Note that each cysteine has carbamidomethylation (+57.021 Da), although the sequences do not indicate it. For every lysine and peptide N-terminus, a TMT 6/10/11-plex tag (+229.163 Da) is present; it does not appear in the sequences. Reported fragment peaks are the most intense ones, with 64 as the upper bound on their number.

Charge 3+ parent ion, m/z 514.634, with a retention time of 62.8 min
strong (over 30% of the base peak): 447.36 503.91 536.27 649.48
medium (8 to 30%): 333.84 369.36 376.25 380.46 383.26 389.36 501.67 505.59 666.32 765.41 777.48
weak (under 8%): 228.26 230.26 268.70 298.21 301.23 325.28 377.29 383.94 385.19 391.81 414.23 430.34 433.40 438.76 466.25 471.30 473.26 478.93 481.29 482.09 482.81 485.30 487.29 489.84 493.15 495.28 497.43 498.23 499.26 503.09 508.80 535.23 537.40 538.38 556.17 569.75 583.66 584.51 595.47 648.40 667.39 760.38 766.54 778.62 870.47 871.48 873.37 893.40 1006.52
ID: VHEAVQICK, probability 99%
Formula: C62[13C]8H118N16[15N]2O18S | Calculated mass: 1540.8801 Da | Matched intensity: 70% | Bonds covered: 7 of 8 | From protein: DnaJ subfamily C member 7 (PAPYR_2266, A0ABQ8UT24) | Neutral mass: 1540.880 Da
Interpreted peaks: 268.70 y2(2+); 298.21 b3(2+); 333.84 b4(2+); 376.25 y1; 377.29 y1 13C; 383.26 b5(2+); 389.36 y4(2+); 447.36 b6(2+); 466.25 b2; 503.91 b7(2+); 536.27 y2; 537.40 y2 13C; 649.48 y3; 666.32 b4; 667.39 b4 13C; 760.38 y4-NH3; 765.41 b5; 766.54 b5 13C; 777.48 y4; 778.62 y4 13C; 893.40 b6; 1006.52 b7

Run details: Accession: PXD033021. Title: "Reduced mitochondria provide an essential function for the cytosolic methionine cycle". The sample was prepared from Paratrimastix pyriformis. Conditions of this sample: material: cells; tmt channels: differential centrifugation subcellular fractions (LOPIT). Protein cleavage by trypsin. MS instrument: Orbitrap Fusion | fragmentation: CID. The fragment scans are low resolution (about ±0.5 m/z).